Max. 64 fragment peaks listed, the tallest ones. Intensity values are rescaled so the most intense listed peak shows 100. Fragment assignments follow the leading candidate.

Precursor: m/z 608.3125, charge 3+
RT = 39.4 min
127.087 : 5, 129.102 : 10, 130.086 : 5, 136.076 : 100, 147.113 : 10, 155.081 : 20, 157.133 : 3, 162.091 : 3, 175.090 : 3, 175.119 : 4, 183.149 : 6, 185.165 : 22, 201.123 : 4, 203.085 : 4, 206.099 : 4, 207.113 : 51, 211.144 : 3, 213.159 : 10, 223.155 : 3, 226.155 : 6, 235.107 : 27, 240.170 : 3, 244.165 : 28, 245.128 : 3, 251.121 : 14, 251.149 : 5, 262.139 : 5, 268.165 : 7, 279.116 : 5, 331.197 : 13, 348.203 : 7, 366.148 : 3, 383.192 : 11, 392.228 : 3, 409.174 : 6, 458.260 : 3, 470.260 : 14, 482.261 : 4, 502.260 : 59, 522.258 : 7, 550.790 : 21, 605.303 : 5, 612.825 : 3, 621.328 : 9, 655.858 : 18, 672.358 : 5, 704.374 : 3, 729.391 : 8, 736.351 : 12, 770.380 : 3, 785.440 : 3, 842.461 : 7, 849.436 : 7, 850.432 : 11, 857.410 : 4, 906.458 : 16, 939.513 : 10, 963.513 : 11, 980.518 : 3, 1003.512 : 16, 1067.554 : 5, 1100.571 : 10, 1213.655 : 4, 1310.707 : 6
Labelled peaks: 129.102 y1-H2O; 130.086 y1-NH3; 136.076 Imm-Y; 147.113 y1; 175.090 int AM-CO; 183.149 int PL-CO; 201.123 int LS; 203.085 int AM; 207.113 a2; 211.144 int PL; 223.155 int LH-CO; 226.155 y2-H2O; 235.107 b2; 244.165 y2; 245.128 int FP; 251.121 int MF-CO; 251.149 int LH; 279.116 int MF; 331.197 y3; 348.203 int PLH; 366.148 b3; 482.261 y8++; 550.790 y9++; 655.858 y11++; 704.374 int PLHLNE; 729.391 y12++; 850.432 y7; 963.513 y8; 1100.571 y9; 1213.655 y10; 1310.707 y11
Putative IDs:
- YAMFPLHLNEYLSPK - 99%
Monoisotopic mass: 1821.9124 Da
Precursor error: +1.8 ppm
Matched intensity: 58%
Backbone bonds with an ion: 10 of 14
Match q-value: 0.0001
From protein: Uroporphyrinogen decarboxylase (URO-D) domain-containing protein (TEPIRE1_0336, U4QIK4)
Organism: Tepidanaerobacter acetatoxydans
Measured neutral mass: 1821.916 Da
Apparently also in the isolation window: VLPGIDVLM(+15.99)DK (2+), giving 213.159 b2; 262.139 y2; 409.174 y3; 522.258 y4; 621.328 y5; 736.351 y6; 849.436 y7; 906.458 y8; 1003.512 y9

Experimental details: Protease used: trypsin. The mass spectrometer used was Q Exactive, with HCD as the fragmentation method.